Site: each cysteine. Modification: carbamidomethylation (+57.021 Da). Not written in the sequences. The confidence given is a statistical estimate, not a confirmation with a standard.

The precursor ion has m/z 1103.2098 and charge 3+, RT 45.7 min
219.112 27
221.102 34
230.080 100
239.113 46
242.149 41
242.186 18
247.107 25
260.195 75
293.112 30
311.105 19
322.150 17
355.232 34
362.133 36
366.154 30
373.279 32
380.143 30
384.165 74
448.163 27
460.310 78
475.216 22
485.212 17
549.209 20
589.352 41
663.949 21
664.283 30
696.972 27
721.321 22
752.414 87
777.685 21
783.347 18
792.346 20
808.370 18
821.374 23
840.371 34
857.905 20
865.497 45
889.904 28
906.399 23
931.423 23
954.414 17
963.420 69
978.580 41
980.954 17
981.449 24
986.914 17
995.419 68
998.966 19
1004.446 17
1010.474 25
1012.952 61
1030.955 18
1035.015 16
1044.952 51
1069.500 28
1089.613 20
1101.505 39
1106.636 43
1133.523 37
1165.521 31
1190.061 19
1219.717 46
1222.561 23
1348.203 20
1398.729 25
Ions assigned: 752.414 y6 | 460.310 y4 | 260.195 y2 | 384.165 b3-CH4SO | 995.419 b16++ | 1044.952 b17++ | 1219.717 y10 | 865.497 y7 | 1106.636 y9 | 978.580 y8 | 589.352 y5 | 1101.505 b18++ | 362.133 int YES-H2O | 355.232 int IQL | 373.279 y3 | 1165.521 b19++ | 380.143 int YES | 448.163 b3 | 247.107 b2-CH4SO | 475.216 int VEM[Oxidation]V | 1089.613 y9-NH3 | 549.209 b4 | 311.105 b2 | 242.186 y2-H2O | 485.212 b4-CH4SO | 986.914 b16-NH3++
Matches:
1) YM[Oxidation]HTTVEM[Oxidation]VHRDDVENVIQLIYESLLK | secure, 99%
Mods: oxidation on M2 and oxidation on M8; Chemical formula: C145H231N37O47S2; Theoretical neutral mass: 3306.6265 Da; Precursor error: -5.7 ppm; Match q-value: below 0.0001; Protein match: Peptidase M42 family protein (Fjoh_2736, A5FGB4); Position in protein: 325-351

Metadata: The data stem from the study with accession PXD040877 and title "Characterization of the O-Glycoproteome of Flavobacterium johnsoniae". Source organism: Flavobacterium johnsoniae UW101. Recorded for this sample: strain: UW101; material: soluble fraction; extract: SDS-PAGE gel bands, trypsin digest. Proteins were cut into peptides with trypsin. What were the spectra measured on? Orbitrap Fusion Lumos.